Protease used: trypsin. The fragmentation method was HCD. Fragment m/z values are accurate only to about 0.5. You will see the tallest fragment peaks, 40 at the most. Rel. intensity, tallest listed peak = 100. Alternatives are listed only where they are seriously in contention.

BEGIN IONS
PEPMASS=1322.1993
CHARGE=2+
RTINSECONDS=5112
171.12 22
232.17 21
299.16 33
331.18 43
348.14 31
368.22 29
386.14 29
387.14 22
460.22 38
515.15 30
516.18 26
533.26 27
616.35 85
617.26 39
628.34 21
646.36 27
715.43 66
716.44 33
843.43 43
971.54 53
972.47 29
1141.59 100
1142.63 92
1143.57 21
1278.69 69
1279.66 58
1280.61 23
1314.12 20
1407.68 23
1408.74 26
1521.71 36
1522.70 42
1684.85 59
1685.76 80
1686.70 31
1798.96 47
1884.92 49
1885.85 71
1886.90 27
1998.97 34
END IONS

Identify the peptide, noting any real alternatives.
- GIQSFLLSIYNEHGIQQVGVEVGR: high, 99%

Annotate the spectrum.
171.12 is b2, 232.17 is y2, 299.16 is b3, 331.18 is y3, 368.22 is b4-H2O, 386.14 is b4, 460.22 is y4, 515.15 is b5-H2O, 533.26 is b5, 616.35 is y6, 617.26 is y6 iso1, 628.34 is b6-H2O, 646.36 is b6, 715.43 is y7, 716.44 is y7 iso1, 843.43 is y8, 971.54 is y9, 972.47 is y9 iso1, 1141.59 is y11, 1278.69 is y12, 1279.66 is y12 iso1, 1314.12 is p-NH3++, 1407.68 is y13, 1521.71 is y14, 1522.70 is y14 iso1, 1684.85 is y15, 1884.92 is y17

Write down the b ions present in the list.
b2, b3, b4, b5 and b6.

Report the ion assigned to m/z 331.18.
Identity of m/z 331.18: y3 - the last 3 residues (VGR), charge 1+.

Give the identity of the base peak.
m/z 1141.59 is due to y11, that is, the last 11 residues (GIQQVGVEVGR), charge 1+.

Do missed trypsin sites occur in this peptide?
Missed sites: 0.